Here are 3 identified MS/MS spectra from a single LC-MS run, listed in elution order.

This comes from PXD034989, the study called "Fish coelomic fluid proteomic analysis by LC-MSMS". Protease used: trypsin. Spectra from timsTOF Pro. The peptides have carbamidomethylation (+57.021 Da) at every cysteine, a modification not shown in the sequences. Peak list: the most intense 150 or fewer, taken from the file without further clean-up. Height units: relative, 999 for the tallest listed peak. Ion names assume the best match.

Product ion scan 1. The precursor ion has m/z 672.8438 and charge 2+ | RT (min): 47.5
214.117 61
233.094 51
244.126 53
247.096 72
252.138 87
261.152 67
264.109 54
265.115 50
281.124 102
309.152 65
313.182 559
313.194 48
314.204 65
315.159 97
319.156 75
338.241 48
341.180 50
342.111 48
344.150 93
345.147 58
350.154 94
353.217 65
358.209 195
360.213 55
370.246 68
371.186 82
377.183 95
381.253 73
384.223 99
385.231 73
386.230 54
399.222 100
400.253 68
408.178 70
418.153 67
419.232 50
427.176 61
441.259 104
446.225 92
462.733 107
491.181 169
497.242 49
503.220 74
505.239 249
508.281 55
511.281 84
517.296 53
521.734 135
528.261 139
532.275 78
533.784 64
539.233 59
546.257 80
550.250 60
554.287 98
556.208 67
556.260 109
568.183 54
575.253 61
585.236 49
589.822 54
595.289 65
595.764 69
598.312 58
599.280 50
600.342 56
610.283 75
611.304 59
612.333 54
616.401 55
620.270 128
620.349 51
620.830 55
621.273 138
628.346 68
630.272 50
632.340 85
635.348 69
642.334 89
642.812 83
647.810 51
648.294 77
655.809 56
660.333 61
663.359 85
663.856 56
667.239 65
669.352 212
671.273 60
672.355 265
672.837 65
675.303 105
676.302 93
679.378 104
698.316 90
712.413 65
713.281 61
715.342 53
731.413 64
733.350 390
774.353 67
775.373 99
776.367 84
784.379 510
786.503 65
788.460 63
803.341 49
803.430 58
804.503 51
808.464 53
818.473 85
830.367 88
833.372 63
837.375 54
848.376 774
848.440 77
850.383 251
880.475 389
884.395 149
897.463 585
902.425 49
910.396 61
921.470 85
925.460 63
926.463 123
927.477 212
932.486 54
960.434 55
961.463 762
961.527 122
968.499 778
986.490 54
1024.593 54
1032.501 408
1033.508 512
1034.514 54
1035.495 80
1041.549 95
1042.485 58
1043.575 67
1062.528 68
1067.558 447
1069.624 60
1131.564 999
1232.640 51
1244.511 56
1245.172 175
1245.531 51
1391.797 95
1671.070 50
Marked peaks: y2 +NK 261.15 | y3 +P 358.21 | y4 +M(ox) 505.24 | y5 +D 620.27 | y6 +I 733.35 | y7 +D 848.38 | y8 +L 961.46 | y9 +A 1032.50 | y10 +V 1131.56 | b2 +NV 214.12 | b3 +V 313.18 | b4 +A 384.22 | b6 +LD 612.33 | y2-NH3 244.13 | y3-NH3 341.18 | y6-CH4SO 669.35 | y6-H2O 715.34 | y7-CH4SO 784.38 | y7-H2O 830.37 | y8-CH4SO 897.46 | y9-CH4SO 968.50 | prec++ 672.84 | internal VALD 399.22 | internal DIDM(ox) 491.18 | y9 iso1 1033.51 | y9 iso2 1034.51
Putative peptide: NVVALDIDM(ox)PNK (confidence 0.99)
Chemical formula: C57H97N15O20S | Error: -1.8 ppm | Bond coverage: 9 of 11

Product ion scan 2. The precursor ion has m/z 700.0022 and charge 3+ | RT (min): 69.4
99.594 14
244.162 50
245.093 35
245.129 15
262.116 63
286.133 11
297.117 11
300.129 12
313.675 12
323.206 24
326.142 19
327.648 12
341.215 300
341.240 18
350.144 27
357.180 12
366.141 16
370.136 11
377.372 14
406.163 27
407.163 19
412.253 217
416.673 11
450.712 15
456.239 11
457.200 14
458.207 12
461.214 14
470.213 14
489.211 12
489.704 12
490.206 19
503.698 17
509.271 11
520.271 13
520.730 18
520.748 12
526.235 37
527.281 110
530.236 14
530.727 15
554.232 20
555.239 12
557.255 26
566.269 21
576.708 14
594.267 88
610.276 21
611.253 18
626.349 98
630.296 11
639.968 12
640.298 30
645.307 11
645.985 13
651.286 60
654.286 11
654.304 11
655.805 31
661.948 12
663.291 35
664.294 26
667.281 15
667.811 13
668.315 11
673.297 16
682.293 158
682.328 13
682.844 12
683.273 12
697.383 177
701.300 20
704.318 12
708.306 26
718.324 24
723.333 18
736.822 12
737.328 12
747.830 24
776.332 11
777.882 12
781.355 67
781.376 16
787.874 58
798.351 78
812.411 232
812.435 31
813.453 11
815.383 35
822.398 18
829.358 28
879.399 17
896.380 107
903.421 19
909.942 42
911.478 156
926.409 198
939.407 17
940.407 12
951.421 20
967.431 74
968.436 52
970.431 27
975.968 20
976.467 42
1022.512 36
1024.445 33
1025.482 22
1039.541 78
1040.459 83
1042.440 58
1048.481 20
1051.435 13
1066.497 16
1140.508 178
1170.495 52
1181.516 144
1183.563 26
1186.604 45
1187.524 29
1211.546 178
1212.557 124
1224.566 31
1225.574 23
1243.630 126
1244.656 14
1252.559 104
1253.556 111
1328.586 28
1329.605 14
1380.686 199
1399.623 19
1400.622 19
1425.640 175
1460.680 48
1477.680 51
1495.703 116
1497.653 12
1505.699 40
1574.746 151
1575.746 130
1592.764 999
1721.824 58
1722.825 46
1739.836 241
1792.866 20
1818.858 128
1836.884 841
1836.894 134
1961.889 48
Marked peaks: y2 +PK 244.16 | y3 +P 341.22 | y4 +A 412.25 | y5 +D 527.28 | y6 +V 626.35 | y6++ 313.68 | y7 +A 697.38 | y8 +D 812.41 | y9 +V 911.48 | y9++ 456.24 | y10 +Q 1039.54 | y10++ 520.27 | y11 +F 1186.60 | y12 +G 1243.63 | y13 +H 1380.69 | y14 +D 1495.70 | y15 +P 1592.76 | y16 +F 1739.84 | y17 +P 1836.89 | y18++ +N 975.97 | b2 +FN 262.12 | b6 718.32 | b9++ +HGF 530.24 | b10 +Q 1187.52 | b10++ 594.27 | b13++ +VDA 736.82 | b16++ +VDA 879.40 | b18++ +PP 976.47 | y3-H2O 323.21 | y5-H2O 509.27 | y10-NH3 1022.51 | y13-NH3++ 682.33 | y14-H2O 1477.68 | y15-H2O 1574.75 | y15-H2O++ 787.87 | y16-H2O 1721.82 | y17-H2O 1818.86 | y17-H2O++ 909.94 | b2-NH3 245.09 | b4-NH3 489.21 | b9-NH3 1042.44 | b10-NH3 1170.50 | b18-H2O++ 967.43 | internal PF 245.13 | internal PDH 350.14 | internal HGFQ 470.21 | internal PDHGF 554.23 | internal PFPDHG 651.29 | internal PDHGFQ 682.29 | internal PDHGF iso1 555.24 | b13++ iso1 737.33 | y15-H2O iso1 1575.75 | y16-H2O iso1 1722.83
Putative peptide: FNPFPDHGFQVDAVDAPPK (confidence 0.99)
Chemical formula: C98H136N24O28 | Error: -5.2 ppm | Bond coverage: 18 of 18

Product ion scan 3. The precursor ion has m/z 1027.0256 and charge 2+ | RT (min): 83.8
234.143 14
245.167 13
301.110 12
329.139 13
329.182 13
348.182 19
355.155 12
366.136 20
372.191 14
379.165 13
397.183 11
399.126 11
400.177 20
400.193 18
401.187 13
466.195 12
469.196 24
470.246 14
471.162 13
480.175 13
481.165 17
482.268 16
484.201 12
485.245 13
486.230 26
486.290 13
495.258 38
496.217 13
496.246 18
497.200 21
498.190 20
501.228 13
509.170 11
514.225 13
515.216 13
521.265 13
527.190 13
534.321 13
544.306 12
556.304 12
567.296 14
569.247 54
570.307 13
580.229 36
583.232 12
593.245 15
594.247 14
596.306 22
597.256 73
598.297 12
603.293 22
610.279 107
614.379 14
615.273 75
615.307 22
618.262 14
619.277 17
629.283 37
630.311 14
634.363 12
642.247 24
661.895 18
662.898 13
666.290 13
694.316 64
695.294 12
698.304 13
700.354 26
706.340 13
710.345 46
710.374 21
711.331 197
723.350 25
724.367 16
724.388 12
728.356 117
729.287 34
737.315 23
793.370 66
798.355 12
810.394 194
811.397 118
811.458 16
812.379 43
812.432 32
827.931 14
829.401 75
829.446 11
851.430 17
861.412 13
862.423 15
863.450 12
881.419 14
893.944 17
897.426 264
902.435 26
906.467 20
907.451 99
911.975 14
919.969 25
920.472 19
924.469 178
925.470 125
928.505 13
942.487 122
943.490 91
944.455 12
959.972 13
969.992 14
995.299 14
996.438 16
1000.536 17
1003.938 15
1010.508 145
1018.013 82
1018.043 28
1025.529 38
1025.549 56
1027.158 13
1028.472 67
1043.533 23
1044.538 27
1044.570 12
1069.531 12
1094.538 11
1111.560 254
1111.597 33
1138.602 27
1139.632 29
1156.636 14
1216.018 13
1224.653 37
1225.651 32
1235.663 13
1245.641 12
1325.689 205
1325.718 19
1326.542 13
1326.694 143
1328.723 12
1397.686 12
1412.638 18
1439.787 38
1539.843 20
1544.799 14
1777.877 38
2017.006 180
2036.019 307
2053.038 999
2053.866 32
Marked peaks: y2 +SK 234.14 | y3 +N 348.18 | y4 +F 495.26 | y5 +D 610.28 | y6 +L 723.35 | y7 +S 810.39 | y8 +S 897.43 | y9 +L 1010.51 | y10 +T 1111.56 | y11 +I 1224.65 | y12 +T 1325.69 | y14 +TL 1539.84 | y17++ +NAN 919.97 | b3 +VDN 329.14 | b4 +A 400.18 | b5 +N 514.23 | b6 +T 615.27 | b7 +L 728.36 | b8 +T 829.40 | b9 +I 942.49 | b10 +T 1043.53 | b11 +L 1156.64 | y5-NH3 593.25 | y6-NH3 706.34 | y7-NH3 793.37 | y10-NH3 1094.54 | b5-H2O 496.22 | b5-NH3 497.20 | b6-H2O 597.26 | b7-H2O 710.35 | b7-NH3 711.33 | b8-NH3 812.38 | b9-H2O 924.47 | b11-H2O 1138.60 | a5 486.23 | a7 700.35 | prec-H2O++ 1018.01 | prec 2053.04 | internal NTL 329.18 | y7 iso1 811.40 | y17++ iso1 920.47 | b9-H2O iso1 925.47 | b9 iso1 943.49 | b10 iso1 1044.54 | y11 iso1 1225.65 | y12 iso1 1326.69
Putative peptide: VDNANTLTITLSSLDFNSK (confidence 0.99)
Chemical formula: C88H145N23O33 | Error: -0.4 ppm | Bond coverage: 16 of 18